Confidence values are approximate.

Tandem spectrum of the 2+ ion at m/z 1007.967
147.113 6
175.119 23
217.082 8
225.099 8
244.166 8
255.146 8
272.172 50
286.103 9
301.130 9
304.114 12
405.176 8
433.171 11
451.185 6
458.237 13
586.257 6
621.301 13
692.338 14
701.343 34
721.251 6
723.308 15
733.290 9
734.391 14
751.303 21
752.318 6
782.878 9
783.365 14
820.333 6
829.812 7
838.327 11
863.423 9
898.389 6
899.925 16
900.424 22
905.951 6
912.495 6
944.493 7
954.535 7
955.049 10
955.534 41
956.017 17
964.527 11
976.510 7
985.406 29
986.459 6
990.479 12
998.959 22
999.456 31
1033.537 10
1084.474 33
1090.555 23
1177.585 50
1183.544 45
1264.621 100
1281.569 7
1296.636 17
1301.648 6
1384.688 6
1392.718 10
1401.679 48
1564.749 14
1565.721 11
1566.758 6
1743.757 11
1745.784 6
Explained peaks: 175.119 -> y1+, 272.172 -> y2+, 458.237 -> y4+, 621.301 -> y5+, 734.391 -> y6+, 863.423 -> y7+, 976.510 -> y8+, 1033.537 -> y9+, 1090.555 -> y10+, 1177.585 -> y11+, 1264.621 -> y12+, 1401.679 -> y13+, 701.343 -> y13++, 1564.749 -> y14+, 782.878 -> y14++, 899.925 -> y16++, 217.082 -> b2+, 304.114 -> b3+, 451.185 -> b4+, 751.303 -> b6+, 1743.757 -> b16+, 255.146 -> y2-NH3+, 692.338 -> y13-H2O++, 286.103 -> b3-H2O+, 433.171 -> b4-H2O+, 733.290 -> b6-H2O+, 820.333 -> b7-H2O+, 723.308 -> a6+, 998.959 -> p-H2O++, 999.456 -> p-NH3++, 225.099 -> int(HS), 301.130 -> int(YH), 900.424 -> y16++ iso1
Possible sequences:
1. TDSFYHSSGGLELYGEPR (99%)
Calculated monoisotopic mass: 2013.9068 Da | Bond coverage: 15 of 17 | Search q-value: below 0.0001 | Organism: Homo sapiens | Order not fixed by the main ion series: T1-D2, G15-E16

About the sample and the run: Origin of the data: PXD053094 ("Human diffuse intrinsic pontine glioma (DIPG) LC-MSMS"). The material is from Homo sapiens. The sample: material: anti-Flag immunoprecipitate from whole-cell lysate; extract: Flag affinity pull-down, SDS-PAGE gel bands. Digestion of the proteins employed trypsin. Acquired on Q Exactive HF with HCD.